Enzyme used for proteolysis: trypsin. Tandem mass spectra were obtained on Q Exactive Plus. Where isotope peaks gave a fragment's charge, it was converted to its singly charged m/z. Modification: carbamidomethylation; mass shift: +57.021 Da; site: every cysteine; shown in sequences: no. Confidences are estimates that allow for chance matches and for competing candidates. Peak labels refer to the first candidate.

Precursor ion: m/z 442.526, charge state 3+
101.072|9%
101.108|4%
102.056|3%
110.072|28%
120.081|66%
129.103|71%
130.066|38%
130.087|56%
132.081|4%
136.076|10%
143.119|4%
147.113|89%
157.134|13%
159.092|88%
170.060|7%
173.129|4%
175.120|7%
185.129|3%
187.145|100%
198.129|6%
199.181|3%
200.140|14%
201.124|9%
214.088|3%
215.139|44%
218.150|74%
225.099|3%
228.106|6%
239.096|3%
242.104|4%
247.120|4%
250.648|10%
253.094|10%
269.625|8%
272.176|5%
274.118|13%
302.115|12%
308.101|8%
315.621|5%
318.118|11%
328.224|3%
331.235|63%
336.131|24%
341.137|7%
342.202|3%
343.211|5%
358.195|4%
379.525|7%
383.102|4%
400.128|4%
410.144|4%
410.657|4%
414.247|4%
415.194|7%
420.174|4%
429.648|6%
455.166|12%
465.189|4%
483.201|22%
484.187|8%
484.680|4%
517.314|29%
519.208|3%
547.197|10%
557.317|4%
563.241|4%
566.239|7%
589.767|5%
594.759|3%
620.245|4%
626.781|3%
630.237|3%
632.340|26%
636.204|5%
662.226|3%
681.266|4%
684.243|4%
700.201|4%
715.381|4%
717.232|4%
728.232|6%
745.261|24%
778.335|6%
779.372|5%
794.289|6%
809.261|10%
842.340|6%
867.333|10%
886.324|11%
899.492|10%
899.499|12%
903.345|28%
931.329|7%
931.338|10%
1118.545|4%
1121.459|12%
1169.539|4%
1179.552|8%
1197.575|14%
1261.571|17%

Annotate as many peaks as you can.
147.113 -> y1, 218.150 -> y2, 331.235 -> y3, 517.314 -> y4, 632.340 -> y5, 779.372 -> y6, 589.767 -> y9^2, 400.128 -> b3, 547.197 -> b4, 809.261 -> b6, 129.103 -> y1-H2O, 130.087 -> y1-NH3, 200.140 -> y2-H2O, 201.124 -> y2-NH3, 250.648 -> y4-NH3^2, 715.381 -> y6-CH4SO, 336.131 -> b3-CH4SO, 483.201 -> b4-CH4SO, 630.237 -> b5-CH4SO, 745.261 -> b6-CH4SO, 931.338 -> b7-CH4SO, 157.134 -> int(LA-CO), 185.129 -> int(LA), 225.099 -> int(DH-CO), 253.094 -> int(DH), 274.118 -> int(DW-CO), 302.115 -> int(DW), 101.108 -> imm K, 110.072 -> imm H, 120.081 -> imm F, 159.092 -> imm W

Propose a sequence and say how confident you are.
1. M(ox)DHFM(ox)DWLAK, 0.99

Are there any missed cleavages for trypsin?
Count: 0.

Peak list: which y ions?
y1, y2, y3, y4, y5, y6 and y9.